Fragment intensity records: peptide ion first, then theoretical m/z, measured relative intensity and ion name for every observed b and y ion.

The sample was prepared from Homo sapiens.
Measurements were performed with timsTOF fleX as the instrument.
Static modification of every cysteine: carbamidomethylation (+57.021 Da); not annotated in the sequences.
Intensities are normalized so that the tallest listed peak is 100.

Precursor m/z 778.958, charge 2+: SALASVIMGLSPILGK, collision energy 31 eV
204.1343,39 y2;
272.1605,31 b3;
317.2183,30 y3;
343.1976,21 b4;
430.2296,32 b5;
430.3024,21 y4;
527.3552,34 y5;
529.2980,25 b6;
614.3872,47 y6;
642.3821,100 b7;
727.4713,36 y7;
773.4226,23 b8;
784.4927,37 y8;
830.4440,30 b9;
915.5332,13 y9;
943.5281,12 b10;
1028.6173,46 y10;
1030.5602,16 b11;
1127.6857,18 y11;
1214.7177,28 y12;
1285.7548,11 y13;
1353.7810,12 b14

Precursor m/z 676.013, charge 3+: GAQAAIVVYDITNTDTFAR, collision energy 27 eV
328.1616,43 b4;
355.6770,73 y6++;
393.2245,32 y3;
399.1987,66 b5;
412.6985,37 y7++;
494.2722,46 y4;
512.2827,97 b6;
519.7643,8 y9++;
577.2778,64 y10++;
609.2991,72 y5;
611.3511,38 b7;
658.8095,75 y11++;
708.3437,43 y12++;
710.3468,24 y6;
710.4196,56 b8;
757.8779,100 y13++;
814.4199,45 y14++;
824.3897,58 y7;
849.9385,43 y15++;
873.4829,35 b9;
925.4374,72 y8;
988.5098,31 b10;
1038.5215,7 y9;
1153.5483,14 y10;
1316.6117,13 y11;
1415.6802,42 y12;
1514.7485,6 y13

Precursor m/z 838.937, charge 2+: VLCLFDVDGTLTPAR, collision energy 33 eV
343.2088,35 y3;
373.1904,17 b3;
444.2565,47 y4;
486.2745,20 b4;
557.3406,27 y5;
633.3429,15 b5;
715.4097,30 y7;
748.3698,10 b6;
830.4366,100 y8;
847.4382,34 b7;
929.5051,44 y9;
962.4652,10 b8;
1019.4866,17 b9;
1044.5320,22 y10;
1120.5343,9 b10;
1191.6005,16 y11;
1233.6184,16 b11;
1304.6844,16 y12;
1334.6660,26 b12;
1464.7151,4 y13;
1502.7560,14 b14

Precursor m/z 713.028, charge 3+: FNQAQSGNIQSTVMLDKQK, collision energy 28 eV
390.1772,74 b3;
403.2664,33 y3;
461.2143,59 b4;
518.2933,44 y4;
589.2729,69 b5;
631.3774,22 y5;
731.3901,78 y13++;
762.4178,64 y6;
774.9061,100 y14++;
838.9354,51 y15++;
861.4863,22 y7;
874.4540,99 y16++;
938.4833,68 y17++;
960.4534,48 b9;
962.5339,70 y8

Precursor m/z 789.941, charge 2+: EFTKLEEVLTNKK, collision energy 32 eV
490.2984,15 y4;
506.2609,33 b4;
603.3824,100 y5;
619.3450,81 b5;
877.4302,38 b7;
960.5360,46 y8;
976.4986,67 b8;
1190.6304,17 b10